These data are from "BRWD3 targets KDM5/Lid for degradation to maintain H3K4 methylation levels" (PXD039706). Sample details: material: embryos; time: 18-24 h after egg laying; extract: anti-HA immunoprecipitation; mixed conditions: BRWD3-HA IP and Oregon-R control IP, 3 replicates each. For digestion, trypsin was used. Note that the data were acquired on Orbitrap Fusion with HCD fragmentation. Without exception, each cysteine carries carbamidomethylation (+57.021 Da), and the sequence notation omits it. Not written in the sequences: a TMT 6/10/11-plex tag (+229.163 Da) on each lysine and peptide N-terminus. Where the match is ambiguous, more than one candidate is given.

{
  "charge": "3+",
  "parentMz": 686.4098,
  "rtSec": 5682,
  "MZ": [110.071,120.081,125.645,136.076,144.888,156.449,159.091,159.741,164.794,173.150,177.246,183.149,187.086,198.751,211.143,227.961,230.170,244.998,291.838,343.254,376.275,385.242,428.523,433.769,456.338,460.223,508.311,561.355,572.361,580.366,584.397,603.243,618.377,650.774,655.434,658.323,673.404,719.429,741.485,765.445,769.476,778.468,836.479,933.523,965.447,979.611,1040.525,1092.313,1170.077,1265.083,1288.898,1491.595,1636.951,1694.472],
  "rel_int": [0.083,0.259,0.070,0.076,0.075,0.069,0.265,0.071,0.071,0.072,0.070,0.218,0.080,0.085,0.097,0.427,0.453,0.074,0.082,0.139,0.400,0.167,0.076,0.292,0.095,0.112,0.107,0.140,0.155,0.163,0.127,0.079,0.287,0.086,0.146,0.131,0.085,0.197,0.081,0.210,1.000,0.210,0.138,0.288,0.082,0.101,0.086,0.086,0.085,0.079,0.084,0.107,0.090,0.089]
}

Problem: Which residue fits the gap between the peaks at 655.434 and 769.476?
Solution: A residue mass of 114.043, that of asparagine (N), matches the observed gap of 114.042.

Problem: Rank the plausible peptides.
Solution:
  LLQANPILEAFGNAK (0.99)

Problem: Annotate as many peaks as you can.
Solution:
immonium F: 120.08
intact tag: 230.17
b(1): 343.25
y(1): 376.28
b(2): 456.34
y(3): 561.36
b(3): 584.40
y(4): 618.38
b(4): 655.43
a(5): 741.49
y(5): 765.45
b(5): 769.48
y(6): 836.48
b(7): 979.61

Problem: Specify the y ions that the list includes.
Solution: y1, y3, y4, y5 and y6.